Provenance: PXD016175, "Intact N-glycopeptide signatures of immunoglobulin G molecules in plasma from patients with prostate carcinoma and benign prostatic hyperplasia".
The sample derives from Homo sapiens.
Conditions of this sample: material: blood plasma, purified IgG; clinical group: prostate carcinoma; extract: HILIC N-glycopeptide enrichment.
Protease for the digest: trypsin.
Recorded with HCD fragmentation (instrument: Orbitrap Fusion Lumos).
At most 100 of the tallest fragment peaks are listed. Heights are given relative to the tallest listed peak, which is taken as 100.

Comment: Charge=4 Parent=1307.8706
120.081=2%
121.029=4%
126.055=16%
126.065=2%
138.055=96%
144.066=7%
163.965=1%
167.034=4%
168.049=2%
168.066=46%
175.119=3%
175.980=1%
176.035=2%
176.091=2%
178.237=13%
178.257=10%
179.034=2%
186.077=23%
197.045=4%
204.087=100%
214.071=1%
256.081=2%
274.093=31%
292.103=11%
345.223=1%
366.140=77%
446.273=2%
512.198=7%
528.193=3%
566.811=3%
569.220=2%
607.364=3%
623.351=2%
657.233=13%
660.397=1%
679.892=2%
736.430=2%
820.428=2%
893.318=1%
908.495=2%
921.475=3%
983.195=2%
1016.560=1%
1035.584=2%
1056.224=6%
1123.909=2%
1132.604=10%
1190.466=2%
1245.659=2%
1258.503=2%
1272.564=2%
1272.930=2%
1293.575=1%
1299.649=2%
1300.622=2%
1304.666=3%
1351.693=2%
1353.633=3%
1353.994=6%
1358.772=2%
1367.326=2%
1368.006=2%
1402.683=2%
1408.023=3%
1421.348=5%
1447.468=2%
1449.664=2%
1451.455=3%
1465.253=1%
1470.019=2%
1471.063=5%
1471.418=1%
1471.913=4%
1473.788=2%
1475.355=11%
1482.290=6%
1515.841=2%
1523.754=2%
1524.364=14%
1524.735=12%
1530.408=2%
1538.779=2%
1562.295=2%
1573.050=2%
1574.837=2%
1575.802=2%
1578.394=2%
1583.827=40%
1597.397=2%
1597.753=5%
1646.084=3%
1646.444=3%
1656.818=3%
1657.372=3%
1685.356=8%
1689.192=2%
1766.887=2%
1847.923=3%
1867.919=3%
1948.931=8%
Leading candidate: LSLHRPALEDLLLGSEANLTC[+57.0215]TLTGLR, glycosylated (about 2264 Da of glycan, composition uncertain), taking the precursor as the M+1 isotope peak [90%]
Neutral mass: 5227.453 Da
Interpreted peaks:
mz,ion
175.119,y1
345.223,y3
446.273,y4
660.397,y6
820.428,y7
921.475,y8
607.364,b5
1132.604,b10
566.811,b10(2+)
623.351,b11(2+)
1358.772,b12
679.892,b12(2+)
736.430,b13(2+)
908.495,b17(2+)
1016.560,y9-H2O
138.055,oxonium HexNAc fragment
144.066,oxonium HexNAc fragment
168.066,oxonium HexNAc-2H2O
186.077,oxonium HexNAc-H2O
204.087,oxonium HexNAc
366.140,oxonium HexHexNAc
512.198,oxonium HexHexNAcFuc
528.193,oxonium Hex2HexNAc
1056.224,Y1(3+)
1123.909,Y2(3+)
1482.290,Y0(2+)
1583.827,Y1(2+)
1685.356,Y2(2+)